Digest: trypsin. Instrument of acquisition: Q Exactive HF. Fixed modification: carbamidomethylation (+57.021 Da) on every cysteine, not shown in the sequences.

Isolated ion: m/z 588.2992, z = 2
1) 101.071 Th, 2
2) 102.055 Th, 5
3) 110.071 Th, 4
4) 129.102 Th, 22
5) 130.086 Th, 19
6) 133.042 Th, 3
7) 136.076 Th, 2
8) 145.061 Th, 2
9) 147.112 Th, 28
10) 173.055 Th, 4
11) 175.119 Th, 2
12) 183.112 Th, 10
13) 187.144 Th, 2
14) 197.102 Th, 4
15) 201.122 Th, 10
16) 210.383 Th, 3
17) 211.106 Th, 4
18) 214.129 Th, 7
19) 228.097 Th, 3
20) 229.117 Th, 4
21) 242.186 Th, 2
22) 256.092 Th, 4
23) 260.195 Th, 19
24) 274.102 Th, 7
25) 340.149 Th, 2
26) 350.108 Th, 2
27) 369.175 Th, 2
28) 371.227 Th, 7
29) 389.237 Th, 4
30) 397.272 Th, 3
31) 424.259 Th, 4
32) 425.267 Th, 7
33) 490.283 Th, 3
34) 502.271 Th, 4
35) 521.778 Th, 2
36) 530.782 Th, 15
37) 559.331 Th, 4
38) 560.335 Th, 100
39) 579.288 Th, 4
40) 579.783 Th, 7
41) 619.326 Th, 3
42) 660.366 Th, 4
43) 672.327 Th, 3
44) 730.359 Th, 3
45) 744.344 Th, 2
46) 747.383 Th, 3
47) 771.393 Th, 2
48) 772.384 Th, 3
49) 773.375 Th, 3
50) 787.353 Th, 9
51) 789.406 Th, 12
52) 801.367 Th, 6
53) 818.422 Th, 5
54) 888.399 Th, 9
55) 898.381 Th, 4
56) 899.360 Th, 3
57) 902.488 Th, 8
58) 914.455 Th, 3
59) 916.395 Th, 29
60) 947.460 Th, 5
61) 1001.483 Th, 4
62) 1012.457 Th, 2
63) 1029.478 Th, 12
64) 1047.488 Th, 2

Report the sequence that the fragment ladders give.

Precursor: m/z 588.2992; charge: 2+; neutral mass: 1174.584 Da.

y series, read from the C-terminus, starting from water plus a proton (19.018):
y1 147.112: +128.094 = K
y2 260.195: +113.083 = L/I
y3 389.237: +129.042 = E
y4 490.283: +101.046 = T
y5 619.326: +129.043 = E
y6 747.383: +128.057 = Q
y7 818.422: +71.039 = A
y8 947.460: +129.038 = E
Taking the last y ion from MH+ leaves 228.13 = a stretch of undetermined residues

In the b series, reading runs from the N-terminus and begins at a proton (1.007):
b2 229.117: +228.110 = a gap that could be D + L/I, or E + V, or M + P
b(n) 1029.478: +800.361 = a stretch of undetermined residues
Last b ion to whole peptide (MH+, less water): 128.10 = K

From these steps alone: [228.110]EAQETELK. L stands for leucine or isoleucine, which have the same mass.

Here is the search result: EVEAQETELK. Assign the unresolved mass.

228.110 = EV (calculated 228.111)
Total: 1174.572 Da calculated, 1174.584 Da from the precursor.

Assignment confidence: fairly confident
Ion assignments: imm Q 101.071, a1 102.055, y1-H2O 129.102, y1-NH3 130.086, y1 147.112, a2 201.122, b2-H2O 211.106, b2 229.117, y2-H2O 242.186, y2 260.195, b3-H2O 340.149, y3-H2O 371.227, y3 389.237, y4 490.283, prec-H2O²⁺ 579.288, prec-NH3²⁺ 579.783, y5 619.326, y6-NH3 730.359, y6 747.383, y7 818.422, b8-H2O 898.381, b8-NH3 899.360, y8 947.460, b9 1029.478